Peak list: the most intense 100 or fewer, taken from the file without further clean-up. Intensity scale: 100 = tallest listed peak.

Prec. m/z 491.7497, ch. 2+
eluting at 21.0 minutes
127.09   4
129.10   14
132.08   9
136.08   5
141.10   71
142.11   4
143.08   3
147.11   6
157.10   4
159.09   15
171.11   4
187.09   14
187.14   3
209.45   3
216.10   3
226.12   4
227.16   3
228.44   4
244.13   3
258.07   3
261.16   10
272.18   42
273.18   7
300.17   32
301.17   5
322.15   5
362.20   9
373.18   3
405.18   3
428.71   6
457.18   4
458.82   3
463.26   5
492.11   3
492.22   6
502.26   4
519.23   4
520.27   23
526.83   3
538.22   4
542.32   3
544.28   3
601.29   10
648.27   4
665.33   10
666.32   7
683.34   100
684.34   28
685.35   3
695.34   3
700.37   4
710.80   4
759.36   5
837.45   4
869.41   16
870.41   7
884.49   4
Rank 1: LWYGTTNK - strong, 90%
Mods: none | Elemental formula: C46H67N11O13 | Precursor mass error: -7.3 ppm | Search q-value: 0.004 | Source protein: Alpha-mannosidase 2 (Man2a1, P28494) | Order not fixed by the main ion series: none
Annotation:
129.10,y1-H2O
136.08,imm. Y
147.11,y1
159.09,imm. W
216.10,int(TN)
244.13,y2-NH3
261.16,y2
272.18,a2
273.18,a2 isotope
300.17,b2
301.17,b2 isotope
362.20,y3
463.26,y4
502.26,y5-H2O
520.27,y5
665.33,y6-H2O
683.34,y6
684.34,y6 isotope
685.35,y6 2nd isotope
869.41,y7
870.41,y7 isotope

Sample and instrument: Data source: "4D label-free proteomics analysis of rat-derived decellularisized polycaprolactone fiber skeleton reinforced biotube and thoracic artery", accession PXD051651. The sample was obtained from Rattus norvegicus. Conditions of this sample: material: decellularized polycaprolactone fiber reinforced biotube. For digestion, trypsin was used. Spectra from Orbitrap Fusion, fragmentation method HCD.